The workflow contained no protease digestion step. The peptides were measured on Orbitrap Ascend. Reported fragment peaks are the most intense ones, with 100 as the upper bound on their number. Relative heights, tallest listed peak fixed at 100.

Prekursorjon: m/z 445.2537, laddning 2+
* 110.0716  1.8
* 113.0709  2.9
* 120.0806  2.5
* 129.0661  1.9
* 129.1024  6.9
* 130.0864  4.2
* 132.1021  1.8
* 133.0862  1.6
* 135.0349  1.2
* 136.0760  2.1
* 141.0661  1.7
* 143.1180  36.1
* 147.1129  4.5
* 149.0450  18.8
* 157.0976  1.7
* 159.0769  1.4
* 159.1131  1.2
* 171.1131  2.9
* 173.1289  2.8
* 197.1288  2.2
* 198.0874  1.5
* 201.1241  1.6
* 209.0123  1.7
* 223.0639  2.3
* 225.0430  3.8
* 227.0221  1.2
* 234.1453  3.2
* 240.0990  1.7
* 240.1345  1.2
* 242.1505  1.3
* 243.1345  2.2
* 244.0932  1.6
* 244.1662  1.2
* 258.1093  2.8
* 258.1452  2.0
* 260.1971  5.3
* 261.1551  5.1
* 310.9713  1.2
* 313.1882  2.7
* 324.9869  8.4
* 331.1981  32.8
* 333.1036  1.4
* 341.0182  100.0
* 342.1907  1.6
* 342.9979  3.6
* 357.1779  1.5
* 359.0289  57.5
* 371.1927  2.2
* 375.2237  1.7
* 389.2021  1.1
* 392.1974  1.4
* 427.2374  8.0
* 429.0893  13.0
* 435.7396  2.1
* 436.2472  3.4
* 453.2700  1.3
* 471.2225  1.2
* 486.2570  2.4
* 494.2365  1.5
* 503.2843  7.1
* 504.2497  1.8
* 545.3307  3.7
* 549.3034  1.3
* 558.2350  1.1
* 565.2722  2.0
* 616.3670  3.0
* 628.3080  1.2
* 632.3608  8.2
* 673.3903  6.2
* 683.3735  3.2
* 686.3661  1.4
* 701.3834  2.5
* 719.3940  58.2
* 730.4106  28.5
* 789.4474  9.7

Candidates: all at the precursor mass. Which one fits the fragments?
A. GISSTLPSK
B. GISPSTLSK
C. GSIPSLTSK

Answer A: GISSTLPSK. Totals of matched b and y ions: 8 for A, 6 for B and 4 for C.

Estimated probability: 0.99
Peak labels: 719.3940 [y7], 143.1180 [a2], 331.1981 [y3], 632.3608 [y6], 129.1024 [y1-18], 147.1129 [y1], 130.0864 [y1-17], 545.3307 [y5], 436.2472 [parent-18^2], 234.1453 [y2], 171.1131 [b2], 313.1882 [y3-18], 701.3834 [y7-18], 258.1452 [b3], 240.1345 [b3-18], 389.2021 [int(ISST)]